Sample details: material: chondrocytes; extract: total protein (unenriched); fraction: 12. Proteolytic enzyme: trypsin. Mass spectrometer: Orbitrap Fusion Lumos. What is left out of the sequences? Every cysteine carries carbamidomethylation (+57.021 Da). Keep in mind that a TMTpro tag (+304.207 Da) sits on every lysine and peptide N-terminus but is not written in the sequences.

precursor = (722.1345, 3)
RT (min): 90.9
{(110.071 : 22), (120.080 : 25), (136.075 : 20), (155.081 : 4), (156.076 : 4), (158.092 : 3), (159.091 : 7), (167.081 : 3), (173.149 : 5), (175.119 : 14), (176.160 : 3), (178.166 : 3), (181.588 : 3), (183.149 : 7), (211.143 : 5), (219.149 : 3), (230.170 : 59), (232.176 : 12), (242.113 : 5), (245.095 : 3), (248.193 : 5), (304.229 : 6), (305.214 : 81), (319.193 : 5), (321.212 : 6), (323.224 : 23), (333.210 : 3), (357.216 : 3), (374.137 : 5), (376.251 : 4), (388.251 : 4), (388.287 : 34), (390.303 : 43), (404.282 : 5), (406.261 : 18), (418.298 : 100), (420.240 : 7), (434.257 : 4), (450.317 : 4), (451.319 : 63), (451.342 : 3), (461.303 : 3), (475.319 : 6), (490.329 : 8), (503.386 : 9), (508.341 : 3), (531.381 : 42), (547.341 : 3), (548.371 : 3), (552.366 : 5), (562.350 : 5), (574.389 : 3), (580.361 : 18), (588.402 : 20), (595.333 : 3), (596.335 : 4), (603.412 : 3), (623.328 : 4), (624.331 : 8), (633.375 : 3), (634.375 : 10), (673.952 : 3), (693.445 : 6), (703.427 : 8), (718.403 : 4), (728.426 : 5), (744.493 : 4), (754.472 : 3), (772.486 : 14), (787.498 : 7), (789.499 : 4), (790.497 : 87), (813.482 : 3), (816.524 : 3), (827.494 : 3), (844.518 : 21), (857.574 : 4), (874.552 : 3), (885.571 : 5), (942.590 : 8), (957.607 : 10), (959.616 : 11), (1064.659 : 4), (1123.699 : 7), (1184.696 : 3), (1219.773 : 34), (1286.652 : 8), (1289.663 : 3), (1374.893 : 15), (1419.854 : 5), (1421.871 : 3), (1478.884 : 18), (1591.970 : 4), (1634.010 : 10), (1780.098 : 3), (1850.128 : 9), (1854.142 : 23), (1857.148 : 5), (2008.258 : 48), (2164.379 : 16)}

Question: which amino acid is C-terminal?
The residue is lysine (K).

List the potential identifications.
1. LIGPSLGKPLEK [firm, 99%]

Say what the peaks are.
internal GPS 242.113
whole tag 305.214
a1 390.303
b1 418.298
y1 451.319
a2 503.386
b2 531.381
y2-H2O 562.350
y2 580.361
b3 588.402
internal LGK 603.412
y3 693.445
a5 744.493
b5-H2O 754.472
b5 772.486
internal PSLGK 787.498
y4 790.497
a6 857.574
b6 885.571
b7 942.590
b8 1374.893
y10 1634.010
precursor 2164.379

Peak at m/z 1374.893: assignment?
Peak m/z 1374.893 -> b8: the first 8 residues (LIGPSLGK), charge 1+.